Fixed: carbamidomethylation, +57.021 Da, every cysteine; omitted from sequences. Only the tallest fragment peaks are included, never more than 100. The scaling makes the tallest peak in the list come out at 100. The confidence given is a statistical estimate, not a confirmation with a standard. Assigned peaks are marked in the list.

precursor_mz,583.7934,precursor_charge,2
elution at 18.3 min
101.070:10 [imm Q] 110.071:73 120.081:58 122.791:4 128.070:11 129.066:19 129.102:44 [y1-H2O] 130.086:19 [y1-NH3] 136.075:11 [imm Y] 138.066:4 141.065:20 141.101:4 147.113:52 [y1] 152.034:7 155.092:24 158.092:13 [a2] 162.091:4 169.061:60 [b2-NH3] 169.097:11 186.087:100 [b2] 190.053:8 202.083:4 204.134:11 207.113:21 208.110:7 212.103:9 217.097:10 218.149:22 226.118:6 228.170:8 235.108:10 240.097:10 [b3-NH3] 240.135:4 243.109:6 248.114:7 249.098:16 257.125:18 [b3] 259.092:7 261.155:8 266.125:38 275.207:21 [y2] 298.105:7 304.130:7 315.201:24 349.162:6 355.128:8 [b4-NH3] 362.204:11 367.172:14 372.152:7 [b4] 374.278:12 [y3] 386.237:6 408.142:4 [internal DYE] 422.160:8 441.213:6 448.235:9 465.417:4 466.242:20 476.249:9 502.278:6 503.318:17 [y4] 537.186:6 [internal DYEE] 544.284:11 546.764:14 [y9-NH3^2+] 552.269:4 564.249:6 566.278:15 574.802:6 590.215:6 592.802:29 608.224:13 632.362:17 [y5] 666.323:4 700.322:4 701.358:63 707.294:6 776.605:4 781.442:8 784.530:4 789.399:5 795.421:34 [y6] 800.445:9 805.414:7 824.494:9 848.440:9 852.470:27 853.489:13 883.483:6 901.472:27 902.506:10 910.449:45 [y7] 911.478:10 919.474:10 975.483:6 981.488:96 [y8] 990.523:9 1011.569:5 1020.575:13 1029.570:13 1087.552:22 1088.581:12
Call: GQADYEEVKK
Assignment confidence: 90%
Mods: none
Molecular formula: C50H79N13O19
Calculated monoisotopic mass: 1165.5615 Da
Precursor mass error: +9.2 ppm
Share of listed intensity explained: 39%
Bond coverage: 8 of 9
Source protein: Homeobox protein cut-like 1 (CUX1, P39880)
Protein positions: 347-356
Measured neutral mass: 1165.572 Da

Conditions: The sample analysed here came from Homo sapiens. Digestion: trypsin. Fragmentation | HCD.